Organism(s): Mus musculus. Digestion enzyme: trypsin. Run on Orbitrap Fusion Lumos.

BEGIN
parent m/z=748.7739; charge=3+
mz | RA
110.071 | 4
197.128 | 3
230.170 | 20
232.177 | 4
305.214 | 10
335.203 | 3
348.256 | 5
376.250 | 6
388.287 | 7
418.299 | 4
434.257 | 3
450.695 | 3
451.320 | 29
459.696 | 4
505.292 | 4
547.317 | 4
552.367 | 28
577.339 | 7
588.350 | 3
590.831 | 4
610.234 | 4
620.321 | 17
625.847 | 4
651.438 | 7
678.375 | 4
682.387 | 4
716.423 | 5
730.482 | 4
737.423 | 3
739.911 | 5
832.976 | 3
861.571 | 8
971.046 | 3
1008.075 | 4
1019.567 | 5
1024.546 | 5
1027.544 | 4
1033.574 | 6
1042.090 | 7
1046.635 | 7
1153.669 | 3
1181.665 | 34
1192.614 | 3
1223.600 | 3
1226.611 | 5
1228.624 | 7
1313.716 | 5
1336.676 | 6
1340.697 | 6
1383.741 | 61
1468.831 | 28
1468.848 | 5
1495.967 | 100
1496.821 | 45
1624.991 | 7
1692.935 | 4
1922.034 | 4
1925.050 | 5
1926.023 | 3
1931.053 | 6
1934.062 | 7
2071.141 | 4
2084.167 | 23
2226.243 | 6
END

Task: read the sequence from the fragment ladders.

Precursor (3+) at m/z 748.7739: neutral mass 2243.300 Da.

y-ion ladder, read starting at the C-terminus, from H2O plus a proton (19.018):
y1 451.320: +432.302 = K(+304.21)
y2 552.367: +101.047 = T
y3 651.438: +99.071 = V
y5 861.571: +210.133 = possibly L/I + P
y(n) 1624.991: +763.420 = a gap of unknown composition
From the final y ion to the full peptide (MH+): 619.32 = possibly E + W, after taking off the terminal +304.21

The b ladder begins at 1.007 (a proton) and is read from the N-terminus:
b1 376.250: +375.243 = A with the terminal +304.21
b2 505.292: +129.042 = E
b3 620.321: +115.029 = D
b5 1181.665: +561.344 = possibly E + K(+304.21)
b(n) 1383.741: +202.076 = possibly A + M, or C + V, or D + S, or T + T
b(n) 1496.821: +113.080 = L/I
b(n) 1692.935: +196.114 = possibly P + V
Subtracting water and the last b ion from MH+: 533.36 = possibly K(+304.21) + T

Given the precursor mass, the b ion at 1496.821 and the y ion at 651.438 break bonds that are 97.06 apart: P

The steps fix [+304.2071]-AED[gap 561.344][gap 202.076]LPVTK[+304.2071], where a mass stands for residues that they leave open. L is written for L/I.

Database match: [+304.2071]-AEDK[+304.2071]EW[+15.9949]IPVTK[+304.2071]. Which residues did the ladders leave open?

The gap of 561.344 is K[+304.2071]E, calculated 561.345.
The gap of 202.076 is W[+15.9949], calculated 202.074.
Whole peptide: calculated 2243.298 Da, measured 2243.300.

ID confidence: fairly confident, 90%
Assigned peaks: 197.128 -> int PV; 305.214 -> whole tag; 348.256 -> a1; 376.250 -> b1; 451.320 -> y1; 505.292 -> b2; 552.367 -> y2; 620.321 -> b3; 651.438 -> y3; 730.482 -> y4-18; 739.911 -> b7-18^2+; 861.571 -> y5; 1153.669 -> a5; 1181.665 -> b5; 1383.741 -> b6; 1468.831 -> a7; 1496.821 -> b7; 1624.991 -> y8; 1692.935 -> b9